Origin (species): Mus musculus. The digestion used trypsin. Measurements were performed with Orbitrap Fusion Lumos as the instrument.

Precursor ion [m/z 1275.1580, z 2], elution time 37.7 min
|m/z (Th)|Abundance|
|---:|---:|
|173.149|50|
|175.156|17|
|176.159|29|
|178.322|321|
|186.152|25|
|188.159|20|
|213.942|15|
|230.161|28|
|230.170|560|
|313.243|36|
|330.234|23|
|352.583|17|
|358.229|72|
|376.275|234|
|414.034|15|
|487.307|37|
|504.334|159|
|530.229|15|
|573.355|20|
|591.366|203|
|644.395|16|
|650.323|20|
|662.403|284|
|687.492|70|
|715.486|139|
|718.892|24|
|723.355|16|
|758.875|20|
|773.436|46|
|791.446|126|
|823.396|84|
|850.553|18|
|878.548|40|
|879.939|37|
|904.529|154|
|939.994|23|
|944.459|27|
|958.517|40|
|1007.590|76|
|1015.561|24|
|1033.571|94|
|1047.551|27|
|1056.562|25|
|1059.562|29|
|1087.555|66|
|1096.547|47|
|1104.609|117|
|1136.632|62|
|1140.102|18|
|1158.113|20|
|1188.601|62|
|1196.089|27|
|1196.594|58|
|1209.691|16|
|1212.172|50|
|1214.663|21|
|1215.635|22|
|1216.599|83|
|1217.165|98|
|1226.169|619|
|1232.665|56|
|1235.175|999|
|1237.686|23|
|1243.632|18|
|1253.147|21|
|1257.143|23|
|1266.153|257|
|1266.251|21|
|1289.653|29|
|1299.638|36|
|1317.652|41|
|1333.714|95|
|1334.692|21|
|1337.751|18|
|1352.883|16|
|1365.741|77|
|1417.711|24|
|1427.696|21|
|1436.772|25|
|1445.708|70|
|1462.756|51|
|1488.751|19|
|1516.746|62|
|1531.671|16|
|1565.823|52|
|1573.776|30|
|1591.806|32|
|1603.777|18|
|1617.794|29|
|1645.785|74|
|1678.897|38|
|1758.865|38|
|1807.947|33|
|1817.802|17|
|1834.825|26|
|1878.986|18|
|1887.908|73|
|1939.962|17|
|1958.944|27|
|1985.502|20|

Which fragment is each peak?
| m/z | ion |
|---|---|
| 230.170 | whole tag |
| 330.234 | a1 |
| 358.229 | b1 |
| 376.275 | y1 |
| 487.307 | y2-17 |
| 504.334 | y2 |
| 573.355 | y3-18 |
| 591.366 | y3 |
| 644.395 | y4-18 |
| 662.403 | y4 |
| 687.492 | a2 |
| 715.486 | b2 |
| 723.355 | b7^2 |
| 758.875 | b8^2 |
| 773.436 | y5-18 |
| 791.446 | y5 |
| 823.396 | b9^2 |
| 879.939 | b10^2 |
| 904.529 | y6 |
| 944.459 | b11^2 |
| 958.517 | b3 |
| 1015.561 | y7-18 |
| 1033.571 | y7 |
| 1059.562 | a4 |
| 1087.555 | b4 |
| 1096.547 | y14^2 |
| 1104.609 | y8 |
| 1188.601 | a5 |
| 1214.663 | y9-18 |
| 1215.635 | y9-17 |
| 1216.599 | b5 |
| 1226.169 | precursor-98^2 |
| 1232.665 | y9 |
| 1266.153 | precursor-18^2 |
| 1289.653 | a6 |
| 1299.638 | b6-18 |
| 1317.652 | b6 |
| 1333.714 | y10 |
| 1417.711 | a7 |
| 1427.696 | b7-18 |
| 1445.708 | b7 |
| 1462.756 | y11 |
| 1488.751 | a8 |
| 1516.746 | b8 |
| 1573.776 | y12-18 |
| 1591.806 | y12 |
| 1617.794 | a9 |
| 1645.785 | b9 |
| 1758.865 | b10 |
| 1817.802 | y13-17 |
| 1834.825 | y13 |
| 1887.908 | b11 |
| 1958.944 | b12 |

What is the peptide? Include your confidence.
1. (+229.16)-QK(+229.16)Y(+79.97)EETQAELEASQK(+229.16)	99%

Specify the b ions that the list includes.
b1, b2, b3, b4, b5, b6, b7, b8, b9, b10, b11 and b12.

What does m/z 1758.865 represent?
At m/z 1758.865 the ion is b10, which denotes the first 10 residues (QKYEETQAEL), charge 1+.

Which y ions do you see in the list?
y1, y2, y3, y4, y5, y6, y7, y8, y9, y10, y11, y12, y13 and y14.